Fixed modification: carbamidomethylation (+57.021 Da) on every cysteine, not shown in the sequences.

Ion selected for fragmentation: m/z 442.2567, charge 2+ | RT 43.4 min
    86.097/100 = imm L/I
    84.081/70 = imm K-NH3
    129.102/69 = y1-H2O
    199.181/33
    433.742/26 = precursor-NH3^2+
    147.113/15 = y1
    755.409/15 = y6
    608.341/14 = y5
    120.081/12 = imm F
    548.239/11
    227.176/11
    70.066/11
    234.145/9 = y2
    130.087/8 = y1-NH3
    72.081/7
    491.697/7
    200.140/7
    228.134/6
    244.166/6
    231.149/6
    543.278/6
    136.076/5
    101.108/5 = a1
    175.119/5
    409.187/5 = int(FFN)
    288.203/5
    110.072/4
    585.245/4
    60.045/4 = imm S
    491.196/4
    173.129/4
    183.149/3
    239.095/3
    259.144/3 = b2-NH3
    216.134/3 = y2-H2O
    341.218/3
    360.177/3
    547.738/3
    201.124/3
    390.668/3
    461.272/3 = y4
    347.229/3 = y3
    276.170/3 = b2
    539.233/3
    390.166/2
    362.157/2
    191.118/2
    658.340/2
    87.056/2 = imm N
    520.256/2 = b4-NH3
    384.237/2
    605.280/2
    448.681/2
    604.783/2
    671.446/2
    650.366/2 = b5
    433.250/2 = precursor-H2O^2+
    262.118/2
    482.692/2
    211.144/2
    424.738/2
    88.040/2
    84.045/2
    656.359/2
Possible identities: {"KFFNLSK": "near certain"}
Mods: none
Calculated monoisotopic mass: 882.4963 Da
Precursor mass error: +2.8 ppm
Intensity explained: 65%
Bond coverage: 6 of 6
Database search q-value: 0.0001
Source protein: 40S ribosomal protein S6 (CNAG_01152, J9VL75)
Taxon: Cryptococcus neoformans
Precursor neutral mass: 882.499 Da
Residues whose order the peaks leave open: none

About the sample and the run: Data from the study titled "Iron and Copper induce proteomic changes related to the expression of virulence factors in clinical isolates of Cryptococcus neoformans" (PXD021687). The sample originates from Cryptococcus neoformans VNI. Sample details: strain: clinical isolate 2807 (VNI); material: cytoplasmic protein extract of yeast cells; medium: minimal medium. Protease for the digest: trypsin. Acquisition was done on Q Exactive HF.